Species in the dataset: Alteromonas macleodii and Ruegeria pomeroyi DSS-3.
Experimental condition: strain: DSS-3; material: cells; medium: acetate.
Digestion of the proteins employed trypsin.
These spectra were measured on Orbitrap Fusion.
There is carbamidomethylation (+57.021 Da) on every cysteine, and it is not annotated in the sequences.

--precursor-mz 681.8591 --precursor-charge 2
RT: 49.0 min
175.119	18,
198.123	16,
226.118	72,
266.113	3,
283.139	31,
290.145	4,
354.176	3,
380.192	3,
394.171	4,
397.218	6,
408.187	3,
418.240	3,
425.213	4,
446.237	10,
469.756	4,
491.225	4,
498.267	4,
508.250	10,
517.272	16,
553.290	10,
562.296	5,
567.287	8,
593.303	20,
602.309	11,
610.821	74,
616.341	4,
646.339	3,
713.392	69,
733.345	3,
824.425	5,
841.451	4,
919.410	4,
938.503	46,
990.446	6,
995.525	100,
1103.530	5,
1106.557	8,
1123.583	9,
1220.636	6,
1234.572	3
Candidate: AAPQGPQPVAGVDR
Match probability: 99%
Mods: none
Precursor mass error: -1.1 ppm
Matched intensity: 90%
Bonds covered: 12 of 13
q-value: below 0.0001
From protein: Iron-sulfur cluster carrier protein (SPO1803, Q5LSG5)
Residues the ladder does not order: G11-V12
Peak annotations:
175.119	18 (y1),
198.123	16 (int(PQ-CO)),
226.118	72 (int(PQ)),
266.113	3 (?),
283.139	31 (int(PQG)),
290.145	4 (y2),
354.176	3 (int(APQG)),
380.192	3 (int(PQGP)),
394.171	4 (?),
397.218	6 (a5),
408.187	3 (b5-NH3),
418.240	3 (?),
425.213	4 (b5),
446.237	10 (y4),
469.756	4 (y9^2),
491.225	4 (?),
498.267	4 (y10^2),
508.250	10 (int(PQGPQ)),
517.272	16 (y5),
553.290	10 (y11-H2O^2),
562.296	5 (y11^2),
567.287	8 (?),
593.303	20 (?),
602.309	11 (y12-NH3^2),
610.821	74 (y12^2),
616.341	4 (y6),
646.339	3 (y13^2),
713.392	69 (y7),
733.345	3 (?),
824.425	5 (y8-NH3),
841.451	4 (y8),
919.410	4 (?),
938.503	46 (y9),
990.446	6 (?),
995.525	100 (y10),
1103.530	5 (?),
1106.557	8 (y11-NH3),
1123.583	9 (y11),
1220.636	6 (y12),
1234.572	3 (?)